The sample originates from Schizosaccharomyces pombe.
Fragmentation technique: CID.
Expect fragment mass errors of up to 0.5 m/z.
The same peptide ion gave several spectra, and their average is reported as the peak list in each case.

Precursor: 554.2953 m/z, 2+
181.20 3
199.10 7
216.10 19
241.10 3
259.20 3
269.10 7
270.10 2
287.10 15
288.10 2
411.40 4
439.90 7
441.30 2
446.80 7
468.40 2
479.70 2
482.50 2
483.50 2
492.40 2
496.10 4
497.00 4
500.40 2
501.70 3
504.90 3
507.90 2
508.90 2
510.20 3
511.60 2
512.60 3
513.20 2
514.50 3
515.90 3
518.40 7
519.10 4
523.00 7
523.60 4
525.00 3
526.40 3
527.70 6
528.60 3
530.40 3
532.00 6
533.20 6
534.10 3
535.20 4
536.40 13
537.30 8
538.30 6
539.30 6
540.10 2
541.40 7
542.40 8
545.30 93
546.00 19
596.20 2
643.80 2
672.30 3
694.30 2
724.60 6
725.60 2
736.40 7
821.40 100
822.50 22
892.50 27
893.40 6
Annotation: 821.40 is y7+ | 892.50 is y8+ +A | 216.10 is b2+ +NT | 287.10 is b3+ +A | 199.10 is b2-NH3+ | 269.10 is b3-H2O+ | 259.20 is a3+ | 545.30 is parent-H2O++ | 546.00 is parent-NH3++ | 822.50 is y7+ 13C | 893.40 is y8+ 13C
Likeliest peptide: NTAPYPIGFK
Confidence: high
Mods: none
Chemical formula: C53H78N12O14
Calculated mass: 1106.5760 Da
From protein: Vesicle-associated membrane protein-associated protein scs22 (scs22, Q10484)
Position in protein: 27-36
Organism: Schizosaccharomyces pombe